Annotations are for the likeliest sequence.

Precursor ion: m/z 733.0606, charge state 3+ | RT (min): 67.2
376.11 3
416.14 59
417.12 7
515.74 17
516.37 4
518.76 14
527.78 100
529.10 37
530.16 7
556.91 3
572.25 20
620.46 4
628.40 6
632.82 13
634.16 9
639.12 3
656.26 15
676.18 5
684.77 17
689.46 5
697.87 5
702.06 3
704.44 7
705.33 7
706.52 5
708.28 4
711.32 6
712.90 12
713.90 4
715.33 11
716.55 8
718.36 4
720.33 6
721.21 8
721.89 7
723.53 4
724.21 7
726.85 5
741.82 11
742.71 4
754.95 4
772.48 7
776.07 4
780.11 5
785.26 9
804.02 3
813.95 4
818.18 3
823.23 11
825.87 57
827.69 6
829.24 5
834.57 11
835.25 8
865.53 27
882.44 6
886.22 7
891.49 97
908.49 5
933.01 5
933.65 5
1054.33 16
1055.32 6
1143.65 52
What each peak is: y4 = 416.14 | y5 +L = 529.10 | y6 +V = 628.40 | y7 +S = 715.33 | y8 +G = 772.48 | y9 +G = 829.24 | y12 +PAG = 1054.33 | y12²⁺ = 527.78 | y14²⁺ +PL = 632.82 | b8²⁺ = 515.74 | b9 +L = 1143.65 | b9²⁺ = 572.25 | b11²⁺ +PA = 656.26 | b12²⁺ +G = 684.77 | b14²⁺ +GG = 741.82 | b15²⁺ +S = 785.26 | b16²⁺ +V = 835.25 | b17²⁺ +L = 891.49 | y12-H2O²⁺ = 518.76 | b16-H2O²⁺ = 825.87 | y4+i = 417.12 | y5+i = 530.16 | y12+i = 1055.32
Sequence: (+229.16)-LEASTSDPLPAGGGSVLPGSR
P(correct): 99%
Mods: a TMT 6/10/11-plex tag on the N-terminus; Molecular formula: C91[13C]4H158N25[15N]O33; Calculated mass: 2196.1589 Da; Intensity explained: 71%; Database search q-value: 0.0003; From protein: PH and SEC7 domain-containing protein 1 (Psd, Q5DTT2); Species: Mus musculus; Measured neutral mass: 2196.160 Da; Residues the ladder does not order: L1-D7, P10-A11, P18-R21

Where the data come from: Species of origin: Mus musculus. The proteins underwent trypsin digestion. Which fragmentation method? CID. Fragment tolerance: 0.5 m/z.